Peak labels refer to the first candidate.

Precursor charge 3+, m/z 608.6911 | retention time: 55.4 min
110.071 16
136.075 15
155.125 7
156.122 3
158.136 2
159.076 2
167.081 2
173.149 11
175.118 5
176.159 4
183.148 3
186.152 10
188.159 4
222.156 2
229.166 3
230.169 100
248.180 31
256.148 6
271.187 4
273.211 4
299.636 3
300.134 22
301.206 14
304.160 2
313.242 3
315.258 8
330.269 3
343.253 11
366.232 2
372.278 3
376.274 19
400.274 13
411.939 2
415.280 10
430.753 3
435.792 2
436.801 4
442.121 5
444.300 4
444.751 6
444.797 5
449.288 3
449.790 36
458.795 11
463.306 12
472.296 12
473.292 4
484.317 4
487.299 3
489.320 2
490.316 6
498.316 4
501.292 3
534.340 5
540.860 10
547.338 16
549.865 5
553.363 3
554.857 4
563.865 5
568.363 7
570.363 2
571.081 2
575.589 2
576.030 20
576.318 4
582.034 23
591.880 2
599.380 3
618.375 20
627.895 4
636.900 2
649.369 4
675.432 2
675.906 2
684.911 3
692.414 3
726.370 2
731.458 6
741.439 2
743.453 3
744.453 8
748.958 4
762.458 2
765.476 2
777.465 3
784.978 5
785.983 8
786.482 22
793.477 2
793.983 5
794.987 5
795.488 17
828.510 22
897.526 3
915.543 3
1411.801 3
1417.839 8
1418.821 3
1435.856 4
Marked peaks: 376.274 is y1 | 490.316 is y2 | 547.338 is y3 | 618.375 is y4 | 731.458 is y5 | 366.232 is y5^2+ | 828.510 is y6 | 343.253 is b1 | 472.296 is b2 | 415.280 is b3^2+ | 473.292 is y2-NH3 | 897.526 is y7-H3PO4 | 627.895 is y8-H3PO4^2+ | 692.414 is y9-H3PO4^2+ | 449.790 is b4-H3PO4^2+ | 498.316 is b5-H3PO4^2+ | 554.857 is b6-H3PO4^2+ | 675.906 is b9-H3PO4^2+ | 315.258 is a1 | 444.300 is a2 | 576.030 is parent-H3PO4^3+ | 230.169 is intact tag
Proposed peptide: (tmt)-LEK(tmt)S(ph)PLAGNK(tmt) (near certain, 99%)
Chemical formula: C70[13C]12H142N16[15N]3O24P
Precursor mass error: -0.6 ppm
Backbone bonds with an ion: 9 of 9
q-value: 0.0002
Species: Homo sapiens
Measured neutral mass: 1823.051 Da
Order not shown by the fragments: none

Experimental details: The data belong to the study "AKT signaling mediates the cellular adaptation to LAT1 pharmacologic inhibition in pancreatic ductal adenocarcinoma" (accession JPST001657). The analysed material came from Homo sapiens. The study asks how pancreatic cancer cells adapt to pharmacologic inhibition of the amino acid transporter LAT1. MIA PaCa-2 cells were treated with the LAT1 inhibitor JPH203, and a second experiment combined it with the AKT inhibitor MK-2206. Each experiment is one TMT-multiplexed set: the phosphoproteomics set was enriched by IMAC and run as several fractions, and the combination set was run as two runs. Proteins were proteolysed with trypsin. Data were collected on Q Exactive.